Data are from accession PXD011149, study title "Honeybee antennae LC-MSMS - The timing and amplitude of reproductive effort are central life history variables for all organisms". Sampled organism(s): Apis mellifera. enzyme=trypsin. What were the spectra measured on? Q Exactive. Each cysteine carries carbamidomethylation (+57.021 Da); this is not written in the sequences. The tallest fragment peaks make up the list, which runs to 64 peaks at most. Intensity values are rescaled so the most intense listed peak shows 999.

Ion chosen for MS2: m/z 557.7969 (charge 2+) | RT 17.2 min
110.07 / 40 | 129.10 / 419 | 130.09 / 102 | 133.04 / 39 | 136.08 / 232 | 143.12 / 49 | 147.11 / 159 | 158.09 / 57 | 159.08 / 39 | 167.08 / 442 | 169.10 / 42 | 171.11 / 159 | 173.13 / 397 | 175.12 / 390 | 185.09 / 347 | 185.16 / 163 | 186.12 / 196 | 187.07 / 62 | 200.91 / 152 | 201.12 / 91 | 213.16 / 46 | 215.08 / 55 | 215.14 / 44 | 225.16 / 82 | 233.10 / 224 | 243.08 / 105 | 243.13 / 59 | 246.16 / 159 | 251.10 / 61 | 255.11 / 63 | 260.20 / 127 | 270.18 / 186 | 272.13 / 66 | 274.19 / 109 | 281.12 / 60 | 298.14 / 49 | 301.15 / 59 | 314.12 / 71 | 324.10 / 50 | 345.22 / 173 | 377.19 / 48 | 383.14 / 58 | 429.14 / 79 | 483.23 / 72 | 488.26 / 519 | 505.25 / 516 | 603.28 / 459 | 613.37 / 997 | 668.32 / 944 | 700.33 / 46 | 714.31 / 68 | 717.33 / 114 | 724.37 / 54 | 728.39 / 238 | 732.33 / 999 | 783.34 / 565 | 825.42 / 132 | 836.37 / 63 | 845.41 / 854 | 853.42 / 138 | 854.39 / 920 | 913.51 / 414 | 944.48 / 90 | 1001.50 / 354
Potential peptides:
  LGVIEDAQNR (prob. 0.99)
PTMs: none
Calculated mass: 1113.5778 Da
Precursor error: +1.3 ppm
Intensity explained: 30%
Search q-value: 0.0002
Organism: Apis mellifera
Order not shown by the fragments: A7-N9
Peaks accounted for: 175.12 y1, 488.26 y4, 603.28 y5, 732.33 y6, 845.41 y7, 944.48 y8, 1001.50 y9, 171.11 b2, 270.18 b3, 158.09 y1-17, 272.13 y2-17, 714.31 y6-18, 143.12 a2
Probably co-isolated: EMADYCVAR, 2+, precursor 557.74. Ions: 246.16 y2, 345.22 y3, 505.25 y4, 668.32 y5, 783.34 y6, 854.39 y7